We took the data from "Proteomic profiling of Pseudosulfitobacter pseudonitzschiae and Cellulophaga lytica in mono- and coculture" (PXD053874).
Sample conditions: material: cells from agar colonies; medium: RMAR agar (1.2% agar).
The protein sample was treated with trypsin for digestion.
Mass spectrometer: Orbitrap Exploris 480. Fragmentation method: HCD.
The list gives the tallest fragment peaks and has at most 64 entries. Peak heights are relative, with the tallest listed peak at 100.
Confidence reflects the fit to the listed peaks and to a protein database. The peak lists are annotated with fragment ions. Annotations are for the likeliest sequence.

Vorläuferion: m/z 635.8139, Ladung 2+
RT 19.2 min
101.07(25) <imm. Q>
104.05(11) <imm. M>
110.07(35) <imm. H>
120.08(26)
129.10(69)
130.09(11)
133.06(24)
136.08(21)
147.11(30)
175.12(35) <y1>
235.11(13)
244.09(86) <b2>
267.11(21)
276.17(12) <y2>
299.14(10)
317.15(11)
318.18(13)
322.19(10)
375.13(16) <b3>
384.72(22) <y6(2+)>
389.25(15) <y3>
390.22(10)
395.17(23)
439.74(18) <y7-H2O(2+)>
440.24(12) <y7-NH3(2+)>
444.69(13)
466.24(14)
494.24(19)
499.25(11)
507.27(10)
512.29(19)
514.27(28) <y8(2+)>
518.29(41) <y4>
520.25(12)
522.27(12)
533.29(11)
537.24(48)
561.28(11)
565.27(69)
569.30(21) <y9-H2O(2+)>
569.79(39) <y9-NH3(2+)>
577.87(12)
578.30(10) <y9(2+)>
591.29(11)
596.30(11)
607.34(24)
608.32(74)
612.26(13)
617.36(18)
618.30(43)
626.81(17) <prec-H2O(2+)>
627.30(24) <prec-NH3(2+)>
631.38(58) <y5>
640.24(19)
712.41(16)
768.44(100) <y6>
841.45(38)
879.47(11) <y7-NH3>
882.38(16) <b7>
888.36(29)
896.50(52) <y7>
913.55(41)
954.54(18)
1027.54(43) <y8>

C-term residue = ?
R, arginine.

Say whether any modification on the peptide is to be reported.
None.

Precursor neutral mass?
1269.613 Da, found by subtracting 1.00728 from the m/z and multiplying the difference by 2.

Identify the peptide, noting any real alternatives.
{"DQMQHLEITR": 0.99}